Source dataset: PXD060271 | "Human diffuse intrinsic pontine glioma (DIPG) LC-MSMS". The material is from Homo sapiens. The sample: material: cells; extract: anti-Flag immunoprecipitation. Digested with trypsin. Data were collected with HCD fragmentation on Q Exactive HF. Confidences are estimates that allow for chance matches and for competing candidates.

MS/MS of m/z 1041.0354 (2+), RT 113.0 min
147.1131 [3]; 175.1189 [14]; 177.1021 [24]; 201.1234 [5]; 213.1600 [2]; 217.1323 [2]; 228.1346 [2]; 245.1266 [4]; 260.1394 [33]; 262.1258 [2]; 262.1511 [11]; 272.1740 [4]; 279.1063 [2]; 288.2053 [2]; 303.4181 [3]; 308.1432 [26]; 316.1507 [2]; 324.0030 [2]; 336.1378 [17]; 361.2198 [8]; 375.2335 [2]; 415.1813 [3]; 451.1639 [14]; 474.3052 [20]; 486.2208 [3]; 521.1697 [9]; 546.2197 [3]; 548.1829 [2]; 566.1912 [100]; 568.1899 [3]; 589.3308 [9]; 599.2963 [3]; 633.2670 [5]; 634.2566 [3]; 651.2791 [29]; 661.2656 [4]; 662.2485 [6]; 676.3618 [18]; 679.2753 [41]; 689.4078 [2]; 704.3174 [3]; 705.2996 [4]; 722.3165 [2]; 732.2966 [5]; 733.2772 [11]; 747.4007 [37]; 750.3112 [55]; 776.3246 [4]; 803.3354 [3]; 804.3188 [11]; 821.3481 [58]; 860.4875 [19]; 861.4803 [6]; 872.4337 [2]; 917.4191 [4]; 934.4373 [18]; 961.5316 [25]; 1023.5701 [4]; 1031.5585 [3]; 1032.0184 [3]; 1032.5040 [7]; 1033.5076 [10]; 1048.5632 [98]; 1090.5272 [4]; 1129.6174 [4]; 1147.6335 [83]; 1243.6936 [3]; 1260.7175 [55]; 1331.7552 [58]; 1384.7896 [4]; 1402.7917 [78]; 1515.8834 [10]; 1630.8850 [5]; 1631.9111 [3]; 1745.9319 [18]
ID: FM[+57.0215]DDIAALVSTIASDIVSR
Estimated probability: 45%
Not ruled out: [+57.0215]-FMDDIAALVSTIASDIVSR (20%)
Localization is not certain.
Observed mass: 2080.056 Da
Peaks accounted for (first sequence): 566.1912: b4, 1048.5632: y10, 1147.6335: y11, 1402.7917: y14, 821.3481: b7, 1331.7552: y13, 750.3112: b6, 1260.7175: y12, 679.2753: b5, 747.4007: y7, 651.2791: a5, 308.1432: a2, 961.5316: y9, 474.3052: y4, 860.4875: y8, 676.3618: y6, 934.4373: b8, 1745.9319: y17, 336.1378: b2, 175.1189: y1, 451.1639: b3, 262.1511: y2, 1515.8834: y15, 1033.5076: b9, 589.3308: y5, 361.2198: y3, 732.2966: b6-H2O, 1384.7896: y14-H2O, 661.2656: b5-H2O, 1129.6174: y11-H2O, 245.1266: y2-NH3, 415.1813: internal-DDIA, 1243.6936: y12-NH3, 803.3354: b7-H2O, 722.3165: a6, 548.1829: b4-H2O, 316.1507: internal-SDI, 213.1600: internal-LV